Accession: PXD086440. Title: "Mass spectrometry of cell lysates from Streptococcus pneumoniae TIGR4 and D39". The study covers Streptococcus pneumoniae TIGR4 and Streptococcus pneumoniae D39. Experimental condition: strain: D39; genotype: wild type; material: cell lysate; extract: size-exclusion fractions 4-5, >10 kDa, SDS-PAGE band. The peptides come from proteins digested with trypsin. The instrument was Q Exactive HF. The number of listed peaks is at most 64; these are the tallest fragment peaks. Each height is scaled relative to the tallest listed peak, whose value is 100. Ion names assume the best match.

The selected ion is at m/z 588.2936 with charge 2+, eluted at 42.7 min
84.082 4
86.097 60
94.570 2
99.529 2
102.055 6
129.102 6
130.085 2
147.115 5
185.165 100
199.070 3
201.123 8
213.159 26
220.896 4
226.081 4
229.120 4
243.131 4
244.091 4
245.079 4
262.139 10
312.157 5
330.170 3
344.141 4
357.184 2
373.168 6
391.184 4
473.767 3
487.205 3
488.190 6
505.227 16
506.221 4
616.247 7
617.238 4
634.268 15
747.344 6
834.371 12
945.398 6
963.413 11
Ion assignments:
84.082  immonium K-NH3
86.097  immonium L/I
102.055  immonium E
129.102  y1-H2O
130.085  y1-NH3
147.115  y1
185.165  a2
201.123  SL internal
213.159  b2
226.081  EN-H2O internal
229.120  VE internal
243.131  LE internal
244.091  EN internal
245.079  ED internal
262.139  y2
373.168  y3-H2O
391.184  y3
487.205  y4-H2O
488.190  y4-NH3
505.227  y4
616.247  y5-H2O
617.238  y5-NH3
634.268  y5
747.344  y6
834.371  y7
945.398  y8-H2O
963.413  y8
Leading candidate: LVESLENEDK (0.99)
Molecular formula: C49H82N12O21
Calculated monoisotopic mass: 1174.5717 Da
Precursor mass error: +0.8 ppm
Cleavages seen: 8 of 9
Source protein: UDP-N-acetylmuramoyl-tripeptide--D-alanyl-D-alanine ligase (murF, A0A0H2ZN51)
Protein positions: 448-457
Observed mass: 1174.573 Da
Residues the ladder does not order: L1-V2